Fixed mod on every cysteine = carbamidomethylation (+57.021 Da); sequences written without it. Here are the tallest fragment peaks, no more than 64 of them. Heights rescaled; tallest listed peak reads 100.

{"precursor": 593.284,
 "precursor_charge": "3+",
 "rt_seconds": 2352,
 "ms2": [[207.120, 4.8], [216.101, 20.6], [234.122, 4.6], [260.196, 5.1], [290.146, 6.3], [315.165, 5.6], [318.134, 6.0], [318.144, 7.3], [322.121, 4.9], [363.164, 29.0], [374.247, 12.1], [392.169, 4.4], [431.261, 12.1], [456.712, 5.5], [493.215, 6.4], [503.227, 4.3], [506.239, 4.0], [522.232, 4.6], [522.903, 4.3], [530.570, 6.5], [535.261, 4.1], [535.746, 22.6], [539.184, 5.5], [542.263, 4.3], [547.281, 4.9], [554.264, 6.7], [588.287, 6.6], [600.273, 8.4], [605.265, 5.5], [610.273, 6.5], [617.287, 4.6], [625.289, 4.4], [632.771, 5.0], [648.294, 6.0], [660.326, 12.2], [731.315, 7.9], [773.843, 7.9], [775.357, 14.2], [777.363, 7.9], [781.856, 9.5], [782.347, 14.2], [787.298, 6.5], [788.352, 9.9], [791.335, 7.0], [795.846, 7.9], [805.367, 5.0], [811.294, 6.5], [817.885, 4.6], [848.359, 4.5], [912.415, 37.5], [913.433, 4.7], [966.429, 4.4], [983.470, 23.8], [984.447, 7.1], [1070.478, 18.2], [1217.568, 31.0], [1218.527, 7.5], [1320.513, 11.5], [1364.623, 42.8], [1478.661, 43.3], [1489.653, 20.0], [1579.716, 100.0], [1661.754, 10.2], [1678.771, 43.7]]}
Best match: VVTNFFSAHDNDGNLK
Posterior probability: 99%
Bonds covered: 10 of 15
Residues the ladder does not order: S7-A8, N11-D12, G13-N14, L15-K16
Annotated peaks: y14 = 1579.72; y15 = 1678.77; y13 = 1478.66; y12 = 1364.62; y8 = 912.42; int. TNF = 363.16; y10^2 = 535.75; y10 = 1070.48; y7 = 775.36; y6 = 660.33; y4 = 431.26; y15-NH3 = 1661.75; y11-H2O^2 = 600.27; y13-NH3^2 = 731.32; int. VTN = 315.17; y8^2 = 456.71; y2 = 260.20; y9-NH3 = 966.43

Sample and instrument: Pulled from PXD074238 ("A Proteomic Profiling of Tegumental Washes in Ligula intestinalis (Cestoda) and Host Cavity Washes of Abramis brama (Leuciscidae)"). Experimental condition: extract: PBS wash with protease inhibitors. Protein digestion was performed with trypsin. Analysis was carried out on timsTOF Pro.